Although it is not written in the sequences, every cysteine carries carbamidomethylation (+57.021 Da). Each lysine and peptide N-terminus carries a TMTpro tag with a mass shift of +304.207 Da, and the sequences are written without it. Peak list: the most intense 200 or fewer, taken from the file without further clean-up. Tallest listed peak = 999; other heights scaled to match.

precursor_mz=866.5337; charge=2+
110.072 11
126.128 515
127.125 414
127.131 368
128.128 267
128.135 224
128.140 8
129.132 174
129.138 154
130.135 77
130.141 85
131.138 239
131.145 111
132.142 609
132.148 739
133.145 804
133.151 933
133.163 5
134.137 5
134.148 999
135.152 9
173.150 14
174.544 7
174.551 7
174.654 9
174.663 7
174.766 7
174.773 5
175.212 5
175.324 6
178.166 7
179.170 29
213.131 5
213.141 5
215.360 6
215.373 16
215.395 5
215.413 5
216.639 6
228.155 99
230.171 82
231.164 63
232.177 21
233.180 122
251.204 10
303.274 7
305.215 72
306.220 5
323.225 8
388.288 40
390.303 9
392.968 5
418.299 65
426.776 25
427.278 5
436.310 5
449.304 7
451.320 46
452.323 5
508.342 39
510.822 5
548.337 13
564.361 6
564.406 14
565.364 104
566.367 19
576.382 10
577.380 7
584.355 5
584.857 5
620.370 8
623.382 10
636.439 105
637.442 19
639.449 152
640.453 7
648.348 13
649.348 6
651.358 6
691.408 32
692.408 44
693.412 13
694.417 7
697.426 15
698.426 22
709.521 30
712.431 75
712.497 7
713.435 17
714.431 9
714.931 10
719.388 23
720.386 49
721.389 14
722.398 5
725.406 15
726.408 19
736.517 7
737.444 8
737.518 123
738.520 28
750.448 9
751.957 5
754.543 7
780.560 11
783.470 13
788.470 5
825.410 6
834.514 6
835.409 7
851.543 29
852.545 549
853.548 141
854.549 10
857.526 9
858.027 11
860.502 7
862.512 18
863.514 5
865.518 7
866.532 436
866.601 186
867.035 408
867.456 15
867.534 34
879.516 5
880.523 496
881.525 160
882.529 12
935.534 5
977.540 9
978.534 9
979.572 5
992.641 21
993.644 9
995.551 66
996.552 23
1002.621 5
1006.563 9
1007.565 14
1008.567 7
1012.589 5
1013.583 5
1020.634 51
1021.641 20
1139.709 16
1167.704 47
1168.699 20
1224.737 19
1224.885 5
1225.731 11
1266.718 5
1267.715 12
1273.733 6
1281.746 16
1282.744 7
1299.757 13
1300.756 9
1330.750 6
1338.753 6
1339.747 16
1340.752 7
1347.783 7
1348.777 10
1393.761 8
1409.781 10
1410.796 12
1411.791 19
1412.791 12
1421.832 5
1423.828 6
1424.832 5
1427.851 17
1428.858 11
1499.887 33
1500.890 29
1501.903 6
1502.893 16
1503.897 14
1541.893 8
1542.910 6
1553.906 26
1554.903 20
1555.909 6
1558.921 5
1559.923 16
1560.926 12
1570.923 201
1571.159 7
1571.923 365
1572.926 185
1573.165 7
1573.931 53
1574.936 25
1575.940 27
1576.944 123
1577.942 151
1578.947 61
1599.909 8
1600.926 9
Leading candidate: KDPAFGGK - very strong, 99%
Bond coverage: 7 of 7
Source protein: Nuclear receptor corepressor 1 (NCOR1, O75376)
Position in protein: 145-152
Protein's organism: Homo sapiens
Neutral mass: 1731.053 Da
Order not fixed by the main ion series: none
Fragment assignments: 451.320 (y1) | 508.342 (y2) | 565.364 (y3) | 712.431 (y4) | 783.470 (y5) | 880.523 (y6) | 995.551 (y7) | 737.518 (b1) | 852.545 (b2) | 1020.634 (b4) | 510.822 (b4(2+)) | 1167.704 (b5) | 584.355 (b5(2+)) | 1281.746 (b7) | 548.337 (y3-NH3) | 977.540 (y7-H2O) | 1002.621 (b4-H2O) | 709.521 (a1) | 992.641 (a4) | 1139.709 (a5) | 857.526 (prec-H2O(2+)) | 858.027 (prec-NH3(2+)) | 866.532 (prec(2+)) | 305.215 (tag ion) | 126.128 (tag reporter) | 127.125 (tag reporter) | 127.131 (tag reporter) | 128.128 (tag reporter) | 128.135 (tag reporter) | 128.140 (tag reporter) | 129.132 (tag reporter) | 129.138 (tag reporter) | 130.135 (tag reporter) | 130.141 (tag reporter) | 131.138 (tag reporter) | 131.145 (tag reporter) | 132.142 (tag reporter) | 132.148 (tag reporter) | 133.145 (tag reporter) | 133.151 (tag reporter) | 134.148 (tag reporter) | 135.152 (tag reporter) | 306.220 (tag ion+i) | 452.323 (y1+i) | 566.367 (y3+i) | 584.857 (b5(2+)+i) | 713.435 (y4+i) | 738.520 (b1+i) | 853.548 (b2+i) | 854.549 (b2+2i) | 867.035 (prec(2+)+i) | 867.534 (prec(2+)+2i) | 881.525 (y6+i) | 882.529 (y6+2i) | 993.644 (a4+i) | 996.552 (y7+i) | 1021.641 (b4+i) | 1168.699 (b5+i) | 1282.744 (b7+i)

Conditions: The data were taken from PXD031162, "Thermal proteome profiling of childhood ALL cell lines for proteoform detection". The sample comes from Homo sapiens. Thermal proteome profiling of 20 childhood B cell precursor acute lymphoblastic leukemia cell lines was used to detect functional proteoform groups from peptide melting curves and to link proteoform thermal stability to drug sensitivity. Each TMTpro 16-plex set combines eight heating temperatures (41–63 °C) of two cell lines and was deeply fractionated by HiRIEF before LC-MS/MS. Sample details: material: cells; health: childhood B cell precursor acute lymphoblastic leukemia; extract: soluble protein after heat treatment; fraction: 55. Proteolysis was carried out with trypsin. MS/MS on Q Exactive HF, fragmentation by HCD.